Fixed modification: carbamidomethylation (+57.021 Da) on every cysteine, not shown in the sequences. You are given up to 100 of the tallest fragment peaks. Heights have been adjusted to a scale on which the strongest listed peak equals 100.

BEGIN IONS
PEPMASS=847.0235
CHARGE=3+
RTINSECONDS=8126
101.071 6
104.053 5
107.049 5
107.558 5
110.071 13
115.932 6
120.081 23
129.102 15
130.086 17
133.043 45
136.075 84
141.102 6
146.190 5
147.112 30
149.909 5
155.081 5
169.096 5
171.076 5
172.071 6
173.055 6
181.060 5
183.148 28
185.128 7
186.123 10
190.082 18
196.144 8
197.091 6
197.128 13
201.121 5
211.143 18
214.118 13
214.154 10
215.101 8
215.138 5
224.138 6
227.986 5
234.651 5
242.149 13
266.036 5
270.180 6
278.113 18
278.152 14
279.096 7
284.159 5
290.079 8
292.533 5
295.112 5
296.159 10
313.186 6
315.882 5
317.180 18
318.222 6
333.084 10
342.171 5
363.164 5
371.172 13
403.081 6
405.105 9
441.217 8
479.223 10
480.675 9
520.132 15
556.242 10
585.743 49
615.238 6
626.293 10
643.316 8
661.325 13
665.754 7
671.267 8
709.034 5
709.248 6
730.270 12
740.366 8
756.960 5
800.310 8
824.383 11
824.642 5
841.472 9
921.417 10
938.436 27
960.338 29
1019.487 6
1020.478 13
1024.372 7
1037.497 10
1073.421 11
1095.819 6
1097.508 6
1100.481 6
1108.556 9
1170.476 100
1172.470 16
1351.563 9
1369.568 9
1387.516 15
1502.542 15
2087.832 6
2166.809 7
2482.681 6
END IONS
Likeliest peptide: QLAGGSFYNVDGCPLCEDDYMK (almost certain, 99%)
Intensity explained: 72%
Bonds covered: 17 of 21
Protein match: BMA-ZYX-1 (Bma-zyx-1, A0A7I4KHH8)
Neutral mass: 2538.049 Da
Labelled peaks: 147.112 (y1) | 278.152 (y2) | 441.217 (y3) | 556.242 (y4) | 671.267 (y5) | 800.310 (y6) | 960.338 (y7) | 480.675 (y7^2+) | 1073.421 (y8) | 1170.476 (y9) | 585.743 (y9^2+) | 665.754 (y10^2+) | 1387.516 (y11) | 1502.542 (y12) | 242.149 (b2) | 313.186 (b3) | 661.325 (b7) | 824.383 (b8) | 938.436 (b9) | 1037.497 (b10) | 1369.568 (b13) | 129.102 (y1-H2O) | 130.086 (y1-NH3) | 224.138 (b2-H2O) | 296.159 (b3-NH3) | 643.316 (b7-H2O) | 921.417 (b9-NH3) | 1019.487 (b10-H2O) | 1020.478 (b10-NH3) | 1351.563 (b13-H2O) | 101.071 (a1) | 214.154 (a2) | 173.055 (internal DG) | 183.148 (internal PL-CO) | 185.128 (internal LA) | 186.123 (internal NV-CO) | 211.143 (internal PL) | 214.118 (internal NV) | 215.101 (internal VD) | 278.113 (internal YN) | 279.096 (internal DY) | 290.079 (internal CE) | 295.112 (internal YM) | 333.084 (internal DGC) | 371.172 (internal CPL) | 405.105 (internal CED) | 520.132 (internal CEDD) | 615.238 (internal PLCED) | 730.270 (internal PLCEDD) | 104.053 (imm. M) | 120.081 (imm. F) | 133.043 (imm. C(cam)) | 136.075 (imm. Y)

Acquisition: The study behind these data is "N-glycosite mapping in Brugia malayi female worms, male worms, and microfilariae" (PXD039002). The sample is from Brugia malayi. Experimental condition: material: whole worms; time: adult male; treatment: PNGase F deglycosylation in 18O water; extract: total tryptic peptides (no enrichment). Peptides were produced with trypsin as the protease. Data acquired on Q Exactive.